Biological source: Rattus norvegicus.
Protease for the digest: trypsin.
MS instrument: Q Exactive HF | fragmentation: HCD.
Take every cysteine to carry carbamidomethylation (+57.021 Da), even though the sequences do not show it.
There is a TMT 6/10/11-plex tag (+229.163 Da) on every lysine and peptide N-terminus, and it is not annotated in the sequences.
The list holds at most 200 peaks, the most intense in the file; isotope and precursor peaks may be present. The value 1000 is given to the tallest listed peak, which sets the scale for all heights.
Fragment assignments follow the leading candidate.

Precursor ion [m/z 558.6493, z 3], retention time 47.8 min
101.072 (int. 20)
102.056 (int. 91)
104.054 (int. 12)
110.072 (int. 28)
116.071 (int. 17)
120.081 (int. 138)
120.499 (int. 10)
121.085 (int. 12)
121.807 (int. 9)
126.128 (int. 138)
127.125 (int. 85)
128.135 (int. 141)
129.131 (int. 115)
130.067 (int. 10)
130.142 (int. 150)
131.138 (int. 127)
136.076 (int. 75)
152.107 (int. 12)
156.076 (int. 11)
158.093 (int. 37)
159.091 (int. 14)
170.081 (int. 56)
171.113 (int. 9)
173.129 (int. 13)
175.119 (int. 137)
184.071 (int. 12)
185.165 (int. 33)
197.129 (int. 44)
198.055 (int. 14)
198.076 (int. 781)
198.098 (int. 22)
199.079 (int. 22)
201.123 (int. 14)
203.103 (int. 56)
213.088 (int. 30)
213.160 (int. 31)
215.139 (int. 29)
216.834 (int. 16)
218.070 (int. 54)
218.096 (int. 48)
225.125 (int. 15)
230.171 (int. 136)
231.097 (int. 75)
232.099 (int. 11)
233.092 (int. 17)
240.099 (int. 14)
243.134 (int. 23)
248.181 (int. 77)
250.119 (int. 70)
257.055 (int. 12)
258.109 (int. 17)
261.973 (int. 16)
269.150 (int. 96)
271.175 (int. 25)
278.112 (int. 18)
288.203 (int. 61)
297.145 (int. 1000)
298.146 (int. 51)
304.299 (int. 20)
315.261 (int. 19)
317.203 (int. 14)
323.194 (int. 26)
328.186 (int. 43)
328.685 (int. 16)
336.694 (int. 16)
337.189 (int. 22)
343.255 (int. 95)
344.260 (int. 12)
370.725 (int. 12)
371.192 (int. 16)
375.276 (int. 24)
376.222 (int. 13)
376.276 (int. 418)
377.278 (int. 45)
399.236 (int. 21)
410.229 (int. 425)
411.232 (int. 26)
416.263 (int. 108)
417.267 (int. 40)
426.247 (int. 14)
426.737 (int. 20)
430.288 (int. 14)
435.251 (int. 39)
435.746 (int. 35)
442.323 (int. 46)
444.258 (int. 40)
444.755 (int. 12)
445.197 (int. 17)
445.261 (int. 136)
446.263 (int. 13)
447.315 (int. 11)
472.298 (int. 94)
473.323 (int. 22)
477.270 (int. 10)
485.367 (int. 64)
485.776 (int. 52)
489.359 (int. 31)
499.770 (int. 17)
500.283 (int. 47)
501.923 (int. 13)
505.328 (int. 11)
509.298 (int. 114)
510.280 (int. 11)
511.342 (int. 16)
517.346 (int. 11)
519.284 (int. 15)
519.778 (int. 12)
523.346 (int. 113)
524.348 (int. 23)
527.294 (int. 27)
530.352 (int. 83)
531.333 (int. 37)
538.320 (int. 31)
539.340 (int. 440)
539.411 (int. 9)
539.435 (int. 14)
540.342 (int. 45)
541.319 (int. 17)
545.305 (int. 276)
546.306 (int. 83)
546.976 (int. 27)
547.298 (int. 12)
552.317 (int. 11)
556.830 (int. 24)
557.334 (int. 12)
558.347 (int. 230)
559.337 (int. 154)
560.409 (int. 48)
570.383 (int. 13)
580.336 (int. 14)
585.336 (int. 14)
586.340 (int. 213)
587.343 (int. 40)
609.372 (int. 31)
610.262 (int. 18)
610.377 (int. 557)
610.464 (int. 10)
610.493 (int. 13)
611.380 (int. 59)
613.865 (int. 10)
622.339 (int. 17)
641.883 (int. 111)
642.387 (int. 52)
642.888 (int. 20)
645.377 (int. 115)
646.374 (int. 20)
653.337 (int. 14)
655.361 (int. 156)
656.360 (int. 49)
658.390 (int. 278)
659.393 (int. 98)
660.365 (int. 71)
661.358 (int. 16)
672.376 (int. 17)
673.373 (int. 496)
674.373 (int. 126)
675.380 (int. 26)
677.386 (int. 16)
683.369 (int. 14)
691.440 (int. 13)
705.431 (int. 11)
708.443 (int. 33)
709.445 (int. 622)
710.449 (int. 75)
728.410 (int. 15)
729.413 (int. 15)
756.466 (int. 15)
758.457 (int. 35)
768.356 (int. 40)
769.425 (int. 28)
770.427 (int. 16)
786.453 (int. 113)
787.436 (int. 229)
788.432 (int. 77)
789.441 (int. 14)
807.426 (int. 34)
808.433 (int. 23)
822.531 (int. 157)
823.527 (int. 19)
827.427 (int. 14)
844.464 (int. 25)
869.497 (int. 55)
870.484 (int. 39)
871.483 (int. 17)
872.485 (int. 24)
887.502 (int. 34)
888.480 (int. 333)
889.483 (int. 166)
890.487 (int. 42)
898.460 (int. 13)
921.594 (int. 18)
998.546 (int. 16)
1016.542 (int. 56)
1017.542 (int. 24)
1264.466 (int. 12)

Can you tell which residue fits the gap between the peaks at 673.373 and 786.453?
Gap of 113.080 observed, consistent with residue mass 113.084 for leucine or isoleucine (L/I).

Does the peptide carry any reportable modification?
No, none.

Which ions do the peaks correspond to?
175.119: y1 +R
288.203: y2 +L
416.263: y3 +Q
545.305: y4 +E
658.390: y5 +L
787.436: y6 +E
888.480: y7 +T
343.255: b1 +L
472.298: b2 +E
586.340: b3 +N
673.373: b4 +S
786.453: b5 +L
887.502: b6 +T
1016.542: b7 +E
158.093: y1-NH3
271.175: y2-NH3
399.236: y3-NH3
527.294: y4-H2O
655.361: b4-H2O
769.425: b5-NH3
869.497: b6-H2O
870.484: b6-NH3
315.261: a1
645.377: a4
758.457: a5
371.192: internal LEQ
101.072: immonium Q
102.056: immonium E
230.171: cleaved tag
126.128: tag reporter
127.125: tag reporter
128.135: tag reporter
129.131: tag reporter
130.142: tag reporter
131.138: tag reporter
344.260: b1 isotope
417.267: y3 isotope
546.306: y4 isotope
587.343: b3 isotope
646.374: a4 isotope
656.360: b4-H2O isotope
659.393: y5 isotope
674.373: b4 isotope
675.380: b4 2nd isotope
770.427: b5-NH3 isotope
871.483: b6-NH3 isotope
889.483: y7 isotope
890.487: y7 2nd isotope
1017.542: b7 isotope

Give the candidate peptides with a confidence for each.
LENSLTELEQLR
Confidence in the match: 99%